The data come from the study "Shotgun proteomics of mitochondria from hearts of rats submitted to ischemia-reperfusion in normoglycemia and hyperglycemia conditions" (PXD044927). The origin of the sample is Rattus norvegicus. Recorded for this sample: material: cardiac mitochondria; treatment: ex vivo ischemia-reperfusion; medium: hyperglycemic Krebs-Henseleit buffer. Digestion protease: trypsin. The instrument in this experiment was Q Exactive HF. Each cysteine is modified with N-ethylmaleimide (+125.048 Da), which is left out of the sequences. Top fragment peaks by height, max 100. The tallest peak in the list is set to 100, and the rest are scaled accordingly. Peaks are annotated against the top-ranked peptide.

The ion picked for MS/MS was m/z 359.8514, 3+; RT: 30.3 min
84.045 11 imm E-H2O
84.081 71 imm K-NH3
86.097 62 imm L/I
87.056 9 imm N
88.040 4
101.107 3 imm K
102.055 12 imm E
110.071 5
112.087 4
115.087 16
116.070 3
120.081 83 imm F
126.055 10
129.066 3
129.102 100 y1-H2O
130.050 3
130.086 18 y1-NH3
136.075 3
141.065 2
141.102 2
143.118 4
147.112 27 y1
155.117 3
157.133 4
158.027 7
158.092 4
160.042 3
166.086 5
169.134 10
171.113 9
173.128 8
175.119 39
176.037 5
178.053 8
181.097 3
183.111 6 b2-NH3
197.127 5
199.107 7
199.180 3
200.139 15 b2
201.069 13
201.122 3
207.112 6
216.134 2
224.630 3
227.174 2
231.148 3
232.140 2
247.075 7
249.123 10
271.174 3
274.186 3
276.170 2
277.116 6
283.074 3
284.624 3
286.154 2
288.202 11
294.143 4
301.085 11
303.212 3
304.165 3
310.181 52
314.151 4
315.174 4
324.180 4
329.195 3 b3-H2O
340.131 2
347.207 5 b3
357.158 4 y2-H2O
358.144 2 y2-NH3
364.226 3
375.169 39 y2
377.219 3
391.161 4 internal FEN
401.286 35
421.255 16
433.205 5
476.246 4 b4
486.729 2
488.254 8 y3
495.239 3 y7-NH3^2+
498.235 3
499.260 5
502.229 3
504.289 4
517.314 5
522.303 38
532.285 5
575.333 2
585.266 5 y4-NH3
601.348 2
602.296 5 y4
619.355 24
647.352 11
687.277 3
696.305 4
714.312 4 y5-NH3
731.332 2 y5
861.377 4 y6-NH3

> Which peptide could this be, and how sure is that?
AKFENLCK
Confidence: 99%
Lower-ranked matches: none in contention